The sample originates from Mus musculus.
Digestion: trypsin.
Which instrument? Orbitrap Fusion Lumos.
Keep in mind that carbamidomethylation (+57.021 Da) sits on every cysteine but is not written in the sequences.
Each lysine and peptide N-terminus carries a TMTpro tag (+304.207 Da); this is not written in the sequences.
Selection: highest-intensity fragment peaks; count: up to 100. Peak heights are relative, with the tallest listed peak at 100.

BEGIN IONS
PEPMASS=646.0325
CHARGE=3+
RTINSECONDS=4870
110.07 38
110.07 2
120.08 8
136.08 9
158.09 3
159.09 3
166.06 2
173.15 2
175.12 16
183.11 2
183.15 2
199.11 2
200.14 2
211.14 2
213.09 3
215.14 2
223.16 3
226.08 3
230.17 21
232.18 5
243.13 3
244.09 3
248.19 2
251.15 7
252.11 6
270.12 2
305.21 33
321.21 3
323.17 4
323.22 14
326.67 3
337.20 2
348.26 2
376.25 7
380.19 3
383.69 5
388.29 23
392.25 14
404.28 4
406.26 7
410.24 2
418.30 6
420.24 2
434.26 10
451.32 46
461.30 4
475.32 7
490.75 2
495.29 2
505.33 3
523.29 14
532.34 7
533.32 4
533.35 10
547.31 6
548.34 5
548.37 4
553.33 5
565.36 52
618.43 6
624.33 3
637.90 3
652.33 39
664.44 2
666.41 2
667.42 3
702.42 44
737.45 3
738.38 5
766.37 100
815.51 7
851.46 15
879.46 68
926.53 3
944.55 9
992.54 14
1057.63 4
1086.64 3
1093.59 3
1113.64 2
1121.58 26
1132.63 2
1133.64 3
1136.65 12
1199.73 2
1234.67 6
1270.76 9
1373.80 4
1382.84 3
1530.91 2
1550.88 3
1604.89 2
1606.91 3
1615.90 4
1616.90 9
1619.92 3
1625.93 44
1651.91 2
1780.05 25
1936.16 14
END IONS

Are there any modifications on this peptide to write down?
Nope.

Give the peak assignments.
451.32 y1, 565.36 y2, 702.42 y3, 815.51 y4, 944.55 y5, 1057.63 y6, 392.25 b1, 523.29 b2, 652.33 b3, 766.37 b4, 879.46 b5, 992.54 b6, 1121.58 b7, 1234.67 b8, 548.34 y2-NH3, 926.53 y5-H2O, 495.29 a2, 624.33 a3, 738.38 a4, 851.46 a5, 1093.59 a7, 215.14 int. IE-CO, 223.16 int. LH-CO, 226.08 int. EN-H2O, 243.13 int. IE, 244.09 int. EN, 251.15 int. LH, 252.11 int. HN, 380.19 int. ELH, 110.07 imm. H, 305.21 cleaved tag

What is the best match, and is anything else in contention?
SMENLIELHNK 99%

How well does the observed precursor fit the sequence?
The m/z should be 646.0321 in theory, so the error is +0.6 ppm.

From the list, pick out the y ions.
y1, y2, y3, y4, y5 and y6.